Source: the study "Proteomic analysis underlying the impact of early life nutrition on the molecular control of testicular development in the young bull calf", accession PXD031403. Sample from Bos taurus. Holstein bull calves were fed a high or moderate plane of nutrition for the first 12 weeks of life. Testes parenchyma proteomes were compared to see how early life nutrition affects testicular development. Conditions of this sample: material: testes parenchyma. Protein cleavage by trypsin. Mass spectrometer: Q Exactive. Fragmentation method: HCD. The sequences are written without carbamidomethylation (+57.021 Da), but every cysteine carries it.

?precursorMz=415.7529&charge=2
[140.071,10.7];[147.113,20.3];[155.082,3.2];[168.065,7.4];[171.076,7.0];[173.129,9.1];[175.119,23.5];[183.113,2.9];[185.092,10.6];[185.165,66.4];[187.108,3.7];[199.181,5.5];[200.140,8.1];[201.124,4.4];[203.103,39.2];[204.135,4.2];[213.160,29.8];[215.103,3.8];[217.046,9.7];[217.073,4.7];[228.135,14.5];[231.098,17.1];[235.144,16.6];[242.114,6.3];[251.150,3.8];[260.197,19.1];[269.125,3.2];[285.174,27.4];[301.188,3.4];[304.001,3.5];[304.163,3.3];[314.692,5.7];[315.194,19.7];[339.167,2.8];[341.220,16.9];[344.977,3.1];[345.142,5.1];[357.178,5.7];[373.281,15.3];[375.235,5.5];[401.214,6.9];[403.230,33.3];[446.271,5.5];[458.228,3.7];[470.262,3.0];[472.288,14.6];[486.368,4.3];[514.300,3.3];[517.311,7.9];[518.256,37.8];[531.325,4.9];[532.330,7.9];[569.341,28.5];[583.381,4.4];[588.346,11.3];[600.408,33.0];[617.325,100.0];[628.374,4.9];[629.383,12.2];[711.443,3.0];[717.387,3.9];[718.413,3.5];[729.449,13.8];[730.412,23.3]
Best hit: TENIIIK (prob. 99%)
Error: +0.4 ppm; Intensity explained: 24%; Protein: Leucine--tRNA ligase, cytoplasmic (LARS1, A0A3S5ZPT9); Species: Bos taurus; Residues whose order the peaks leave open: none
Annotation:
147.113 y1
260.197 y2
373.281 y3
486.368 y4
600.408 y5
729.449 y6
231.098 b2
345.142 b3
458.228 b4
583.381 y5-NH3
711.443 y6-H2O
203.103 a2
339.167 internal ENI-H2O
341.220 internal NII
357.178 internal ENI
470.262 internal ENII